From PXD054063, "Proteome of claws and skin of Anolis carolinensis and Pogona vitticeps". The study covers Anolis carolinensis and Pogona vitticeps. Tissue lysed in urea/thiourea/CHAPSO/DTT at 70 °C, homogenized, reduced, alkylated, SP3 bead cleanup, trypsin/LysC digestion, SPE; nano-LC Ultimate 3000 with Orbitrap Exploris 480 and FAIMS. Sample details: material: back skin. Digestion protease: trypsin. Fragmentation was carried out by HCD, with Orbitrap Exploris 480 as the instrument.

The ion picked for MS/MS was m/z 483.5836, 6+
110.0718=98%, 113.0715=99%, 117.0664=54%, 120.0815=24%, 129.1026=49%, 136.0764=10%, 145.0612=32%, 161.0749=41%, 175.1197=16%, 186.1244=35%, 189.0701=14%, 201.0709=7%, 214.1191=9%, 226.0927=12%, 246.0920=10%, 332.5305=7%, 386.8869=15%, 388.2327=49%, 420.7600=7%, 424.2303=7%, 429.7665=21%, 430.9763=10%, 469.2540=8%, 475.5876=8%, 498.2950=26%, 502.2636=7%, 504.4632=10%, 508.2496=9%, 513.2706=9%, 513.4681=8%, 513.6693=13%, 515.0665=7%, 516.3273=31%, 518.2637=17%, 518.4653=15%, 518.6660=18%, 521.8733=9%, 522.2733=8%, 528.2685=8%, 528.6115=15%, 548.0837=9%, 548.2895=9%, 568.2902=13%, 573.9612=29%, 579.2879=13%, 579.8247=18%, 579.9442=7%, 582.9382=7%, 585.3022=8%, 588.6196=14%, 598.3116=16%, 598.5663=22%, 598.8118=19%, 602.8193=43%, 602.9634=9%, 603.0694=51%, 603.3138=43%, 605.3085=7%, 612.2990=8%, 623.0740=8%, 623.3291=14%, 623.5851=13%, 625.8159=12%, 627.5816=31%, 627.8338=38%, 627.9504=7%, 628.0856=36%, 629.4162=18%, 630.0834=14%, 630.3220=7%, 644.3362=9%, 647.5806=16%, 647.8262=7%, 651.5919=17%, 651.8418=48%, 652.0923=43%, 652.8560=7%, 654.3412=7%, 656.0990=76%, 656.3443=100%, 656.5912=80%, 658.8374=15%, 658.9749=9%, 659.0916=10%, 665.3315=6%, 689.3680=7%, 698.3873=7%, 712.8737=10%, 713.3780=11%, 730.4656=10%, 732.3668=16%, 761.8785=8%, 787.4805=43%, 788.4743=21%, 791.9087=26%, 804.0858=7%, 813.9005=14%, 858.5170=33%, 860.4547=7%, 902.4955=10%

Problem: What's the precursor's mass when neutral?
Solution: The value is 2895.458 Da, the product of (m/z − 1.00728) and 6.

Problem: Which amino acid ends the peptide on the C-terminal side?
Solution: R, that is, arginine.

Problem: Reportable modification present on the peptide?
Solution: No.

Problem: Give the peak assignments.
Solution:
y1	175.1197
y3	388.2327
y4	516.3273
y5	629.4162
y6	730.4656
y7	787.4805
y8	858.5170
y8(2+)	429.7665
y9(2+)	498.2950
y9(3+)	332.5305
y10(2+)	579.8247
y10(3+)	386.8869
y11(2+)	644.3362
y12(2+)	712.8737
y12(3+)	475.5876
y14(2+)	791.9087
y14(3+)	528.2685
y15(3+)	573.9612
y16(3+)	602.9634
b2	145.0612
y8-H2O(2+)	420.7600
a2	117.0664
immonium H	110.0718
immonium F	120.0815
immonium Y	136.0764
y12(2+) 13C	713.3780

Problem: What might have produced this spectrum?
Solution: SGMNVARLNFSHGTHEYHAGTIKNVR (high)

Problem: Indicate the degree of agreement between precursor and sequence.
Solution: The deviation from the calculated m/z of 483.5791 is +9.3 ppm.